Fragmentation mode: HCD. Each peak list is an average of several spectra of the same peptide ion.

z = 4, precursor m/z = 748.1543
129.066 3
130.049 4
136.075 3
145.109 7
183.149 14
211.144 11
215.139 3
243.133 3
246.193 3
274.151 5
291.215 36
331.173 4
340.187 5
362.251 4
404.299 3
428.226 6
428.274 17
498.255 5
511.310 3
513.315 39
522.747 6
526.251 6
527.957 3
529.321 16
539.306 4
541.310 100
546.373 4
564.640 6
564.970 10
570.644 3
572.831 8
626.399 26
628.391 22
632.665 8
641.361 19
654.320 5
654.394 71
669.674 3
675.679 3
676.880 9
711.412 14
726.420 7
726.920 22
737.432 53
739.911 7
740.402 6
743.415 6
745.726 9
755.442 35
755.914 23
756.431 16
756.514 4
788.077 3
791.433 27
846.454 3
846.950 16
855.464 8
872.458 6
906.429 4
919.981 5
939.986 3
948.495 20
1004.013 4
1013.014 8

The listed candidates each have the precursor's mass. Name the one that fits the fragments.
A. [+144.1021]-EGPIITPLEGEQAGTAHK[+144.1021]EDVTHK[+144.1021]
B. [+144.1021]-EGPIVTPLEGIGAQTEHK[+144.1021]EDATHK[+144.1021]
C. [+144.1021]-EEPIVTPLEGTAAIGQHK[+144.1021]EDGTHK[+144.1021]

Candidate A.

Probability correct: 99%
What each peak is:
m/z 291.22: y1
m/z 428.27: y2
m/z 529.32: y3
m/z 628.39: y4
m/z 743.42: y5
m/z 872.46: y6
m/z 572.83: y7(2+)
m/z 641.36: y8(2+)
m/z 676.88: y9(2+)
m/z 755.91: y11(2+)
m/z 791.43: y12(2+)
m/z 527.96: y12(3+)
m/z 855.46: y13(2+)
m/z 570.64: y13(3+)
m/z 919.98: y14(2+)
m/z 948.50: y15(2+)
m/z 632.67: y15(3+)
m/z 1013.01: y16(2+)
m/z 675.68: y16(3+)
m/z 745.73: y18(3+)
m/z 274.15: b1
m/z 331.17: b2
m/z 428.23: b3
m/z 541.31: b4
m/z 654.39: b5
m/z 755.44: b6
m/z 788.08: b20(3+)
m/z 511.31: y3-H2O
m/z 846.45: y13-H2O(2+)
m/z 846.95: y13-NH3(2+)
m/z 939.99: y15-NH3(2+)
m/z 1004.01: y16-H2O(2+)
m/z 737.43: b6-H2O
m/z 513.32: a4
m/z 626.40: a5
m/z 129.07: internal AG
m/z 183.15: internal PI-CO
m/z 211.14: internal PI
m/z 215.14: internal IT
m/z 243.13: internal LE
m/z 340.19: internal PLE
m/z 526.25: internal PLEGE
m/z 539.31: internal HK[+144.1021]E
m/z 145.11: cleaved tag